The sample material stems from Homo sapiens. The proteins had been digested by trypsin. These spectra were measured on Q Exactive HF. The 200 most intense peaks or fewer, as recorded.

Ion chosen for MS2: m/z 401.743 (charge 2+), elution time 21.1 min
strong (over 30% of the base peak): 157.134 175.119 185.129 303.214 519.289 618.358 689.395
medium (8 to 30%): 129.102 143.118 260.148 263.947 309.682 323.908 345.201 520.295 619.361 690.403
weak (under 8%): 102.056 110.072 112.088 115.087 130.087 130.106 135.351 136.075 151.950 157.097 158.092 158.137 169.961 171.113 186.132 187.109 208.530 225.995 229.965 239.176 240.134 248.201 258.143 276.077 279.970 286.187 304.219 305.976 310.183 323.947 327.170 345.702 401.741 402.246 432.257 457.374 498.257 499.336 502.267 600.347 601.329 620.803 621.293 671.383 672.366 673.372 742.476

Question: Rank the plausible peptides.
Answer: IAVSEKR
P(correct): 99%

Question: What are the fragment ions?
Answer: 689.395 -> y6, 618.358 -> y5, 519.289 -> y4, 157.134 -> a2, 185.129 -> b2, 303.214 -> y2, 175.119 -> y1, 309.682 -> y5²⁺, 345.201 -> y6²⁺, 143.118 -> int(AV-CO), 619.361 -> y5 13C, 690.403 -> y6 13C, 260.148 -> y4²⁺, 520.295 -> y4 13C, 432.257 -> y3, 345.702 -> y6²⁺ 13C, 502.267 -> y4-NH3, 310.183 -> y5²⁺ 13C, 401.741 -> p²⁺, 672.366 -> y6-NH3, 601.329 -> y5-NH3, 171.113 -> int(AV), 600.347 -> y5-H2O, 286.187 -> y2-NH3, 240.134 -> int(EK-H2O), 186.132 -> b2 13C, 304.219 -> y2 13C, 671.383 -> y6-H2O, 402.246 -> p²⁺ 13C, 158.092 -> y1-NH3, 258.143 -> int(EK), 102.056 -> imm(E), 187.109 -> int(VS), 158.137 -> a2 13C, 673.372 -> y6-NH3 13C, 112.088 -> imm(R-NH3)

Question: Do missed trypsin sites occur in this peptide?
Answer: Missed cleavage count: 1; located after K6.

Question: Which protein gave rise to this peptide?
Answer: Ladinin-1 (LAD1, O00515), residues 218 to 224.

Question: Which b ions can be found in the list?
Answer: b2.